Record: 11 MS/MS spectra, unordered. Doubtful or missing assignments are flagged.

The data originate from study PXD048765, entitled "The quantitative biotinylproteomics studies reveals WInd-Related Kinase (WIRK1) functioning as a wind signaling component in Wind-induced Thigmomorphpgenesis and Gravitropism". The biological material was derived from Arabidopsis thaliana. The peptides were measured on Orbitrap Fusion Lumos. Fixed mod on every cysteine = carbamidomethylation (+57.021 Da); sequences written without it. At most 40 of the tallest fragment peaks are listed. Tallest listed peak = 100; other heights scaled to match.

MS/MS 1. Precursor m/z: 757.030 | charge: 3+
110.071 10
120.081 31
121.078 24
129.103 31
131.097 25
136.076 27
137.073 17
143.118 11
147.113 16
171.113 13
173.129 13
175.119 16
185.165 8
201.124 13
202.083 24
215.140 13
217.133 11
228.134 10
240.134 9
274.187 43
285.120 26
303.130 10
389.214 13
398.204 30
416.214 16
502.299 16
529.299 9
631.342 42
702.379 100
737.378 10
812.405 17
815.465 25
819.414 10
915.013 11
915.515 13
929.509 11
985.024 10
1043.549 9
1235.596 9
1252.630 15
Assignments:
| m/z | ion |
|---|---|
| 175.12 | y1+ |
| 274.19 | y2+ |
| 389.21 | y3+ |
| 502.30 | y4+ |
| 631.34 | y5+ |
| 702.38 | y6+ |
| 815.47 | y7+ |
| 929.51 | y8+ |
| 1043.55 | y9+ |
| 202.08 | b2+ |
| 303.13 | b3+ |
| 416.21 | b4+ |
| 529.30 | b5+ |
| 285.12 | b3-H2O+ |
| 398.20 | b4-H2O+ |
| 143.12 | internal LG-CO |
| 171.11 | internal LG |
| 215.14 | internal TL |
| 228.13 | internal NL |
Best candidate: NSTLLGLDSSS(+79.97)ANNLAELDVR (less likely); NSTLLGLDSS(+79.97)SANNLAELDVR (less likely); NSTLLGLDS(+79.97)SSANNLAELDVR (less likely)
Precursor neutral mass: 2268.068 Da

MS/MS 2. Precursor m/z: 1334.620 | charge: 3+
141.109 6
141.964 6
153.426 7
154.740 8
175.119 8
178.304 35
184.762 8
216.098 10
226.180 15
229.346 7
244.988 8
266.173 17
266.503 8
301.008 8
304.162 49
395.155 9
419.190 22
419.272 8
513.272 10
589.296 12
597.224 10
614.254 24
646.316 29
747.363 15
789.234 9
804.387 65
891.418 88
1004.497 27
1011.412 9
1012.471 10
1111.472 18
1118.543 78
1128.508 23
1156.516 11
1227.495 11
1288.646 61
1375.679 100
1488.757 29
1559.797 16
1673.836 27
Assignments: no ion series assigned
Best candidate: unassigned
Precursor neutral mass: 4000.838 Da

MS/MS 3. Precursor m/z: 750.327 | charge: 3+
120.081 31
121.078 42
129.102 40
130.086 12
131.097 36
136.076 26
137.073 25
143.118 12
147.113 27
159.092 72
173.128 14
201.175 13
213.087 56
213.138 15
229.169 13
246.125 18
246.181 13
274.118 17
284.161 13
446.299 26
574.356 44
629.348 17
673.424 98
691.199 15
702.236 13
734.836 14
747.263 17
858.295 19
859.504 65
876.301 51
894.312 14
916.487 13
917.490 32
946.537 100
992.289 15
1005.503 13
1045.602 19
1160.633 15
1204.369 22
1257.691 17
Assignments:
| m/z | ion |
|---|---|
| 147.11 | y1+ |
| 246.18 | y2+ |
| 446.30 | y4+ |
| 574.36 | y5+ |
| 673.42 | y6+ |
| 859.50 | y7+ |
| 946.54 | y8+ |
| 1045.60 | y9+ |
| 1160.63 | y10+ |
| 1257.69 | y11+ |
| 629.35 | y11++ |
| 691.20 | b6+ |
| 992.29 | b9+ |
| 1204.37 | b11+ |
| 129.10 | y1-H2O+ |
| 130.09 | y1-NH3+ |
| 894.31 | b9-H3PO4+ |
| 213.09 | internal PD |
| 246.13 | internal SW-CO |
| 274.12 | internal SW |
| 120.08 | Imm-F |
| 159.09 | Imm-W |
Best candidate: SSSS(+79.97)FDGDEPDVSWVQSLVK (less likely); S(+79.97)SSSFDGDEPDVSWVQSLVK (less likely); SS(+79.97)SSFDGDEPDVSWVQSLVK (less likely); SSS(+79.97)SFDGDEPDVSWVQSLVK (less likely)
Precursor neutral mass: 2247.959 Da

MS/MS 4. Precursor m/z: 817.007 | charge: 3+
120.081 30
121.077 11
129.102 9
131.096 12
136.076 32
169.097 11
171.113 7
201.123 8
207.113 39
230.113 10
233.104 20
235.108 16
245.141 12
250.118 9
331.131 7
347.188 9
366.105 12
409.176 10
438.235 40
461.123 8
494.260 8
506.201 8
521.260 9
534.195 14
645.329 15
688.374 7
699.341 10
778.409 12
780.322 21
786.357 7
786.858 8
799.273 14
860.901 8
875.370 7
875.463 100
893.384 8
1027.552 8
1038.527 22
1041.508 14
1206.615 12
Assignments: no ion series assigned
Best candidate: unassigned
Precursor neutral mass: 2447.999 Da

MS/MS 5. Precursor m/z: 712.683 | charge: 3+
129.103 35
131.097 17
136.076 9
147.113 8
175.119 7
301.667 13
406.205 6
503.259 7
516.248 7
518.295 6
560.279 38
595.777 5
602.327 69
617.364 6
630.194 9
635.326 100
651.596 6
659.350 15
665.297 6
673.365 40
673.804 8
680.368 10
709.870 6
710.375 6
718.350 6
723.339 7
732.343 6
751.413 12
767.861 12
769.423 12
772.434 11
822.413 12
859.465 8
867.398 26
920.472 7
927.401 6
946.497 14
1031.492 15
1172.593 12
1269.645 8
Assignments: no ion series assigned
Best candidate: no reliable match
Precursor neutral mass: 2135.027 Da

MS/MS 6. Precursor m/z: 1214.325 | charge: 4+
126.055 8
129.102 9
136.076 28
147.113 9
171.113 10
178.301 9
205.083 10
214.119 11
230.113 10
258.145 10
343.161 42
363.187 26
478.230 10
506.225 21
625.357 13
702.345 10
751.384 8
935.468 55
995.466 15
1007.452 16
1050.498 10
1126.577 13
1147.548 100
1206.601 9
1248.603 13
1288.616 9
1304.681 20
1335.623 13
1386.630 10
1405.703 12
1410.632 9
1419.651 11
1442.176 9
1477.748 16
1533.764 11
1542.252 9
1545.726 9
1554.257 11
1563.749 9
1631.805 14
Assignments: no ion series assigned
Best candidate: unknown
Precursor neutral mass: 4853.271 Da

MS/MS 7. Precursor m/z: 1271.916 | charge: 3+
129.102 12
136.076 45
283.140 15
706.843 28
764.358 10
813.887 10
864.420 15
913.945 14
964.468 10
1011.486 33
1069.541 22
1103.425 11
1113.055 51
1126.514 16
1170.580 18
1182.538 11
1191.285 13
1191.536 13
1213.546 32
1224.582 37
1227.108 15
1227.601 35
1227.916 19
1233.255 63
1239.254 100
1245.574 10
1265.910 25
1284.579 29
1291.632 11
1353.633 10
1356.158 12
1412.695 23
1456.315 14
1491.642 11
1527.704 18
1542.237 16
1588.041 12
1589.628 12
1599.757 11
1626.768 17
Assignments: no ion series assigned
Best candidate: none found
Precursor neutral mass: 3812.726 Da

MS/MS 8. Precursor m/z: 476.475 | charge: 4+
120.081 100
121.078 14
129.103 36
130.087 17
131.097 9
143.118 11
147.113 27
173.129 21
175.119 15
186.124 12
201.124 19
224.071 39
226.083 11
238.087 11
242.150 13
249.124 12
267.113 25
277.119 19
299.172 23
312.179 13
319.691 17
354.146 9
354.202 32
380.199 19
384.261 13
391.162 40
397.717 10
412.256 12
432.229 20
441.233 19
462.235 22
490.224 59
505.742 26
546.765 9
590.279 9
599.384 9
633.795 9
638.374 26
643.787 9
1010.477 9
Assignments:
| m/z | ion |
|---|---|
| 175.12 | y1+ |
| 312.18 | y2+ |
| 638.37 | y5+ |
| 319.69 | y5++ |
| 546.77 | y9++ |
| 590.28 | y10++ |
| 633.80 | y11++ |
| 277.12 | b2+ |
| 391.16 | b3+ |
| 354.20 | y6-H3PO4++ |
| 397.72 | y7-H3PO4++ |
| 441.23 | y8-H3PO4++ |
| 249.12 | a2+ |
| 173.13 | internal SI-CO |
| 201.12 | internal SI |
| 490.22 | internal ENVF |
| 120.08 | Imm-F |
Best candidate: FENVFSSISSS(+79.97)PTKHR (highly likely)
PTMs: phosphorylation on S11 | Precursor neutral mass: 1901.871 Da | Order not shown by the fragments: F1-E2, V4-F5, I8-S11, P12-K14

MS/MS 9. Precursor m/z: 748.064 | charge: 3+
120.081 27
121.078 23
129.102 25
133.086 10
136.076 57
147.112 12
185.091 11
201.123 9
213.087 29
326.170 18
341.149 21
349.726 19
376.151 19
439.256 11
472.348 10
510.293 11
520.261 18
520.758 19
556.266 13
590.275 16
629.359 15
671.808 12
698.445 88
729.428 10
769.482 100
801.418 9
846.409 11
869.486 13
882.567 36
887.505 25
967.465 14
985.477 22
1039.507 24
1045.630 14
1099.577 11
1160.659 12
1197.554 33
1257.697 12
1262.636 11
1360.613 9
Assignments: no ion series assigned
Best candidate: no reliable match
Precursor neutral mass: 2241.170 Da

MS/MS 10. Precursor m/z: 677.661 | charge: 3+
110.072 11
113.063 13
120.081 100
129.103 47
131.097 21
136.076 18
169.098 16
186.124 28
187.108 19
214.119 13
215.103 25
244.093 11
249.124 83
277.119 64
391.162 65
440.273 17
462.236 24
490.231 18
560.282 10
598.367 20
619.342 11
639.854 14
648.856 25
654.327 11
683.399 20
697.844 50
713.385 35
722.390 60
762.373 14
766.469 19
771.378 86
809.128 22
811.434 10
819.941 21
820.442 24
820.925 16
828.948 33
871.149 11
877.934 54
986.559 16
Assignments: no ion series assigned
Best candidate: no peptide assigned
Precursor neutral mass: 2029.961 Da

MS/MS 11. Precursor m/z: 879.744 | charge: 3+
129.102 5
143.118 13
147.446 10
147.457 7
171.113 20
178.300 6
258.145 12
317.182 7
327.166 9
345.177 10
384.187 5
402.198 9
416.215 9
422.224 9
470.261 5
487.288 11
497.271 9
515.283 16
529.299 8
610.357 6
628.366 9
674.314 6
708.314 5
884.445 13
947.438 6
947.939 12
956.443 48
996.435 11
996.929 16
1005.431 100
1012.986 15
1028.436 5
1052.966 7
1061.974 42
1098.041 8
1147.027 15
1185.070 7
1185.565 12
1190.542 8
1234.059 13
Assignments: no ion series assigned
Best candidate: none found
Precursor neutral mass: 2636.210 Da